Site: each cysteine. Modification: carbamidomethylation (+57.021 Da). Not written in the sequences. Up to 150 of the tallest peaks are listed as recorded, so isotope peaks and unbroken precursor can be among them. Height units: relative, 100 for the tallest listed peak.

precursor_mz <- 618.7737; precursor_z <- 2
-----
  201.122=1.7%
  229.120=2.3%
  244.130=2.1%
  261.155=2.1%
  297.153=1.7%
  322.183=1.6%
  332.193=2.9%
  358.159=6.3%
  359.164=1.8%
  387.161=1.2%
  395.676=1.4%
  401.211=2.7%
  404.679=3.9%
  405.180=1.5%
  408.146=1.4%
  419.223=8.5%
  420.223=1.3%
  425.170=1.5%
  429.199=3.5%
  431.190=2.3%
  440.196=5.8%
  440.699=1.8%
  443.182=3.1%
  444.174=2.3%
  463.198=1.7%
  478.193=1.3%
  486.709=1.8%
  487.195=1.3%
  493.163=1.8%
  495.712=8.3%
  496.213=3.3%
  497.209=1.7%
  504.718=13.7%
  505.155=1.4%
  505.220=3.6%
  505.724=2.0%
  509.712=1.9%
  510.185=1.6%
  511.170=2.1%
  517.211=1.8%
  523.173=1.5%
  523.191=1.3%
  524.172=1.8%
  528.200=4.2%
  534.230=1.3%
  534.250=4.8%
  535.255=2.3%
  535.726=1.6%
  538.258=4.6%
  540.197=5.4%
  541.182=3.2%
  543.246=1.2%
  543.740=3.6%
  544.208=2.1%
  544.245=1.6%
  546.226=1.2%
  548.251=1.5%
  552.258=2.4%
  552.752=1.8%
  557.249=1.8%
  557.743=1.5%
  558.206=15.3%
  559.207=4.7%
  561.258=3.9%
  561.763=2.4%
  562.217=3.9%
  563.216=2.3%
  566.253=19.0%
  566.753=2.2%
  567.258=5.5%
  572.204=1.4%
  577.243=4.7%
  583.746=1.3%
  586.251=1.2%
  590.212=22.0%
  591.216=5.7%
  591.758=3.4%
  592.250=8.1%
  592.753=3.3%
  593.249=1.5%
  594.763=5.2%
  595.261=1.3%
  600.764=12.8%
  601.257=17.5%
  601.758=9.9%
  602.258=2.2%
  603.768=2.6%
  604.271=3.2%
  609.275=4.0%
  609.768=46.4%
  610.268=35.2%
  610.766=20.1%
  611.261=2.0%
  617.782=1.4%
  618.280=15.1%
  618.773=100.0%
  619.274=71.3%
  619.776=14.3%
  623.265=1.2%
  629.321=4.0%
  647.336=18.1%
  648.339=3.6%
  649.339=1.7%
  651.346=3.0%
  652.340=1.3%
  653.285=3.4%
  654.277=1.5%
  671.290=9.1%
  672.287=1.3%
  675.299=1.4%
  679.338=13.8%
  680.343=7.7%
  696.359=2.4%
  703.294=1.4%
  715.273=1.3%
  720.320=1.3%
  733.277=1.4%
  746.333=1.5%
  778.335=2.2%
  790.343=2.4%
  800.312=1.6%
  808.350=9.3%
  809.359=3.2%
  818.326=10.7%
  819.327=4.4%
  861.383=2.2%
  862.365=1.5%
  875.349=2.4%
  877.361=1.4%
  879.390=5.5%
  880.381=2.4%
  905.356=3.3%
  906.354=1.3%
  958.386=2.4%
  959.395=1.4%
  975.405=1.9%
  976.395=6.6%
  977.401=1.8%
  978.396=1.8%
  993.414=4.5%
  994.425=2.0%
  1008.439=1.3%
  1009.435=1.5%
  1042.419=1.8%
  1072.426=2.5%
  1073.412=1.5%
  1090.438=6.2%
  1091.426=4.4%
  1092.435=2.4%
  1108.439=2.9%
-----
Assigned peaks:
- 201.122: a2
- 229.120: b2
- 244.130: y2-NH3
- 261.155: y2
- 332.193: y3
- 358.159: b3
- 359.164: b3 13C
- 395.676: y7-H2O 2+
- 401.211: y4-H2O
- 404.679: y7 2+
- 405.180: y7 2+ 13C
- 419.223: y4
- 420.223: y4 13C
- 429.199: b4
- 431.190: y8-H2O 2+
- 440.196: y8 2+
- 440.699: y8 2+ 13C
- 444.174: b8-H2O 2+
- 495.712: y9-H2O 2+
- 496.213: y9-H2O 2+ 13C
- 504.718: y9 2+
- 505.220: y9 2+ 13C
- 505.724: y9 2+ 13C2
- 538.258: a5
- 540.197: y5-H2O
- 541.182: y5-NH3
- 548.251: b5-H2O
- 552.258: y10-H2O 2+
- 552.752: y10-NH3 2+
- 558.206: y5
- 559.207: y5 13C
- 561.258: y10 2+
- 561.763: y10 2+ 13C
- 566.253: b5
- 567.258: b5 13C
- 609.768: p-H2O 2+
- 610.268: p-H2O 2+ 13C
- 610.766: p-H2O 2+ 13C2
- 618.773: p 2+
- 619.274: p 2+ 13C
- 619.776: p 2+ 13C2
- 651.346: a6
- 653.285: y6-H2O
- 654.277: y6-NH3
- 671.290: y6
- 672.287: y6 13C
- 679.338: b6
- 680.343: b6 13C
- 790.343: y7-H2O
- 800.312: b7-H2O
- 808.350: y7
- 809.359: y7 13C
- 818.326: b7
- 819.327: b7 13C
- 861.383: y8-H2O
- 862.365: y8-NH3
- 877.361: a8
- 879.390: y8
- 905.356: b8
- 906.354: b8 13C
- 958.386: b9-H2O
- 959.395: b9-H2O 13C
- 976.395: b9
- 977.401: b9 13C
- 978.396: b9 13C2
- 1008.439: y9
- 1009.435: y9 13C
- 1072.426: b10-H2O
- 1073.412: b10-NH3
- 1090.438: b10
Matches: {"DLEAHIDSANK, carrying an aluminium ion in place of three protons (+23.958 Da) at an undetermined site": "probable, 90%"}
Taxon: Homo sapiens
Neutral mass: 1235.533 Da

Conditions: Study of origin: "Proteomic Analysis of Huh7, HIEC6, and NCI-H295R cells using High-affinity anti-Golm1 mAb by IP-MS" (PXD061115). The sample analysed here came from Homo sapiens. Experimental condition: strain: NCI-H295R; treatment: control IgG pull-down; extract: immunoprecipitation. Peptides were produced with trypsin as the protease. Spectrometer: Bruker Daltonics timsTOF series.